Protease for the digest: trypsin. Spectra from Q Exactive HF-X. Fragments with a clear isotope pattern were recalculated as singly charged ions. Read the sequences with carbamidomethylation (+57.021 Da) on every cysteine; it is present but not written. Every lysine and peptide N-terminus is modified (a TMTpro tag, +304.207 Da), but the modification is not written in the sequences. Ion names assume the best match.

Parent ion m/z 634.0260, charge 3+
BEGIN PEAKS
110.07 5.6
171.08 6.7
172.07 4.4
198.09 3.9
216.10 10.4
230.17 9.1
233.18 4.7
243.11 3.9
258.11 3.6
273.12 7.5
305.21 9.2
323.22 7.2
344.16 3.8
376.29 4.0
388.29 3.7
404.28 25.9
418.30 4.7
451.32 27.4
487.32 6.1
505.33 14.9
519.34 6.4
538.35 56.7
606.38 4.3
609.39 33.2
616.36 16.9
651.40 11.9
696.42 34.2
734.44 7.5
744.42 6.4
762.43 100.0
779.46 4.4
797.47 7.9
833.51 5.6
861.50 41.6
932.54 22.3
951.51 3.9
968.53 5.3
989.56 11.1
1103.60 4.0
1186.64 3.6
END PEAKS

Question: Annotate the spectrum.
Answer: internal GN 172.07 | internal NT-18 198.09 | internal NT 216.10 | internal AGN 243.11 | internal EQ 258.11 | internal GNT 273.12 | whole tag 305.21 | internal AGNT 344.16 | a1 376.29 | b1 404.28 | y1 451.32 | b2-18 487.32 | b2 505.33 | y2 538.35 | a3 606.38 | y3 609.39 | b3-18 616.36 | y4 696.42 | a4 734.44 | b4-18 744.42 | b4 762.43 | y5-18 779.46 | y5 797.47 | a5 833.51 | b5 861.50 | b6 932.54 | y7-17 951.51 | y7 968.53 | b7 989.56 | b8 1103.60 | b9-18 1186.64

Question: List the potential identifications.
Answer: VTEQVAGNTSASK, 99%

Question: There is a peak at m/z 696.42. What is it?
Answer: The peak at m/z 696.42 is the ion y4, which here means the last 4 residues (SASK), charge 1+.